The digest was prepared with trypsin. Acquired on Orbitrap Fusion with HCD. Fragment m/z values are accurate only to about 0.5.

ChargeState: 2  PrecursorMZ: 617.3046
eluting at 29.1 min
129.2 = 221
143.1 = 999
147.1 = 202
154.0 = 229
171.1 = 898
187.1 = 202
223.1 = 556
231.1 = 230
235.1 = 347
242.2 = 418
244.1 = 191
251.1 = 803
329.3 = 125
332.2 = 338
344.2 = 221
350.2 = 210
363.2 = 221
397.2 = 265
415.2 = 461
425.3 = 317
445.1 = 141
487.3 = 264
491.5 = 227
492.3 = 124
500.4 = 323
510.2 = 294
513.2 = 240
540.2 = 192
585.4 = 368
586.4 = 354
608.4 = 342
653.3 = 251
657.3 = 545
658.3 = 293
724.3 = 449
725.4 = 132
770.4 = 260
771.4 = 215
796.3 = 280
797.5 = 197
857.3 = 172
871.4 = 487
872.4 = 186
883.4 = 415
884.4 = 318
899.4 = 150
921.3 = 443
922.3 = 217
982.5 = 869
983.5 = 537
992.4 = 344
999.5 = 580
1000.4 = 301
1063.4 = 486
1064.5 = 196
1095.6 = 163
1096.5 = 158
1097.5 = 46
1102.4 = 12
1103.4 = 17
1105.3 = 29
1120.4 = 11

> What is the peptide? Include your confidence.
SM(+15.99)QFALDHLR [0.99]

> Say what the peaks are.
mz,ion
425.3,y3
540.2,y4
653.3,y5
724.3,y6
871.4,y7
999.5,y8
500.4,y8^2
235.1,b2
510.2,b4
363.2,b3 or y6^2
608.4,precursor-H2O^2
725.4,y6 13C
872.4,y7 13C
1000.4,y8 13C

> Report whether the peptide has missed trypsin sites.
None.

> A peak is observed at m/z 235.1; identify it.
The peak at m/z 235.1 belongs to b2, i.e. the first 2 residues (SM), charge 1+.